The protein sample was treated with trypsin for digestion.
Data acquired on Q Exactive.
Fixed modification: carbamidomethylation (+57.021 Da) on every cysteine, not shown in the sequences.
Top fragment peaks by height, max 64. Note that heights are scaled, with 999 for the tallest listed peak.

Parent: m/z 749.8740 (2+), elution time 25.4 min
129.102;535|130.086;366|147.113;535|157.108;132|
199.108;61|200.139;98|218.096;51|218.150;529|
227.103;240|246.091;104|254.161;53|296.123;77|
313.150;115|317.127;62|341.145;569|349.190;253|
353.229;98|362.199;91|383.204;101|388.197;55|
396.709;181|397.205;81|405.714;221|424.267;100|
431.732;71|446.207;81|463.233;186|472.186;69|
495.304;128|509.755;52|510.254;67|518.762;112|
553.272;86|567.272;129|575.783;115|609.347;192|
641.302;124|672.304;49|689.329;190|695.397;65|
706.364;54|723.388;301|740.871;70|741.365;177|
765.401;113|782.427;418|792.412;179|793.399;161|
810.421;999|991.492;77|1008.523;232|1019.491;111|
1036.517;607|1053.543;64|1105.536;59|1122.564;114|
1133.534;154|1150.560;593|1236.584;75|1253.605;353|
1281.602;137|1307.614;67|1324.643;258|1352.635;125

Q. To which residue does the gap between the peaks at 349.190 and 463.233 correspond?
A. A gap of 114.043 fits asparagine (N), residue mass 114.043.

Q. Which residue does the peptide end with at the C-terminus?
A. Lysine, K.

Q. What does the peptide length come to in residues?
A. It has 14 residues.

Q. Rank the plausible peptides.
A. RPVAANNSPENMAK 99%

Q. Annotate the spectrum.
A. y1-H2O 129.102 | y1-NH3 130.086 | y1 147.113 | PE-CO internal 199.108 | y2-H2O 200.139 | NM-CO internal 218.096 | y2 218.150 | PE internal 227.103 | NM internal 246.091 | b2 254.161 | NMA internal 317.127 | PEN internal 341.145 | y3 349.190 | b3 353.229 | b7++ 362.199 | b8-H2O++ 396.709 | b8-NH3++ 397.205 | b8++ 405.714 | b4 424.267 | y4-NH3 446.207 | y4 463.233 | PENM internal 472.186 | b5 495.304 | b10-H2O++ 509.755 | b10-NH3++ 510.254 | b10++ 518.762 | b11-NH3++ 567.272 | b11++ 575.783 | b6 609.347 | b12++ 641.302 | y6-NH3 672.304 | y6 689.329 | a7 695.397 | b7-NH3 706.364 | b7 723.388 | precursor-H2O++ 740.871 | precursor-NH3++ 741.365 | a8 782.427 | b8-H2O 792.412 | b8-NH3 793.399 | b8 810.421 | a10 1008.523 | b10-NH3 1019.491 | b10 1036.517 | a11 1122.564 | b11-NH3 1133.534 | b11 1150.560 | a12 1253.605 | b12 1281.602 | y13-H2O 1324.643 | b13 1352.635

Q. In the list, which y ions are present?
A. y1, y2, y3, y4 and y6.

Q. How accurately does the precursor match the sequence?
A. The calculated value is m/z 749.8752, and the resulting error is -1.6 ppm.

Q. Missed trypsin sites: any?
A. No site was missed.

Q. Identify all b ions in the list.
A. b2, b3, b4, b5, b6, b7, b8, b10, b11, b12 and b13.